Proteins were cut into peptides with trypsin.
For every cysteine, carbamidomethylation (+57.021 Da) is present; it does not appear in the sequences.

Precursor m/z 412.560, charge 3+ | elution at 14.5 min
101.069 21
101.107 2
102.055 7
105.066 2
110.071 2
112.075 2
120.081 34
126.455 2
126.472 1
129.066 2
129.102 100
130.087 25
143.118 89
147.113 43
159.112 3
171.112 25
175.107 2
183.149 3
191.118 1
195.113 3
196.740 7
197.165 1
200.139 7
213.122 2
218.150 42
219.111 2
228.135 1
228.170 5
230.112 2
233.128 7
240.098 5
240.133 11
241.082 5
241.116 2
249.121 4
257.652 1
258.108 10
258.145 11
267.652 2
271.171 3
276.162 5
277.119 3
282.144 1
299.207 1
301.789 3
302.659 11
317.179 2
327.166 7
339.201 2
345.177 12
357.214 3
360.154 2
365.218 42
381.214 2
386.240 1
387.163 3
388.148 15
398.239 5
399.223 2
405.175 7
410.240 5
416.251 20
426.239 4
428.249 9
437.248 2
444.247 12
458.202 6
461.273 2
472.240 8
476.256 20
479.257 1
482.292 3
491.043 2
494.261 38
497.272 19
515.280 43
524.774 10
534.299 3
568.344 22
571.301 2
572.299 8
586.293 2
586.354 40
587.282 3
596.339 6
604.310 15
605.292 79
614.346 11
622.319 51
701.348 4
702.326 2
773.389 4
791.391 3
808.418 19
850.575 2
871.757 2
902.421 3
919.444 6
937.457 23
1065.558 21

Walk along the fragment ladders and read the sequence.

The 3+ precursor at m/z 412.560 corresponds to a neutral mass of 1234.658 Da.

y-ion series, C-terminus onward, starting at 19.018 (water plus a proton):
y1 147.113: +128.095 = K
y2 218.150: +71.037 = A
y3 365.218: +147.068 = F
y4 494.261: +129.043 = E
y5 622.319: +128.058 = Q
y ion 808.418: +186.099 = a gap (could be W, or S + V, in either order)
y ion 937.457: +129.039 = E
y ion 1065.558: +128.101 = K
Subtract the last y ion from the whole peptide (MH+): 170.11 = a gap (could be A + V, or G + L/I, in either order)

b series, N-terminal end first, starting from the mass of a proton (1.007):
b2 171.112: +170.105 = a gap (could be A + V, or G + L/I, in either order)
b3 299.207: +128.095 = K
b4 428.249: +129.042 = E
b5 515.280: +87.031 = S
b6 614.346: +99.066 = V

From these steps alone: <170.105>KESVQEFAK.

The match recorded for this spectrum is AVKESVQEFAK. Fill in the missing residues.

- AV: calculated 170.106, observed 170.105
Its calculated mass is 1234.656 Da, and the precursor gives 1234.658.

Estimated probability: 0.99
Ions assigned:
y1-H2O: 129.102
a2: 143.118
y5-NH3: 605.292
y5: 622.319
y1: 147.113
b5: 515.280
y2: 218.150
y3: 365.218
a6: 586.354
y4: 494.261
Imm-F: 120.081
y1-NH3: 130.087
b2: 171.112
y8: 937.457
y9: 1065.558
b5-H2O: 497.272
y7: 808.418
y5-H2O: 604.310
int. VKES: 444.247
int. KES: 345.177
y5-H2O++: 302.659
b5++: 258.145
b6: 614.346
y9-NH3++: 524.774
int. QE: 258.108
b4: 428.249
y2-H2O: 200.139
Imm-E: 102.055
int. KES-H2O: 327.166
int. QEF: 405.175
y8-H2O: 919.444
b6-H2O: 596.339
b4-H2O: 410.240
int. QE-H2O: 240.098
int. VK: 228.170
int. EF-CO: 249.121
int. QEF-H2O: 387.163
int. VKE: 357.214
y7-NH3: 791.391
int. EF: 277.119
Imm-K: 101.107
int. VKE-H2O: 339.201
int. FA: 219.111
int. QE-CO: 230.112
b3: 299.207
int. FA-CO: 191.118
int. VQ: 228.135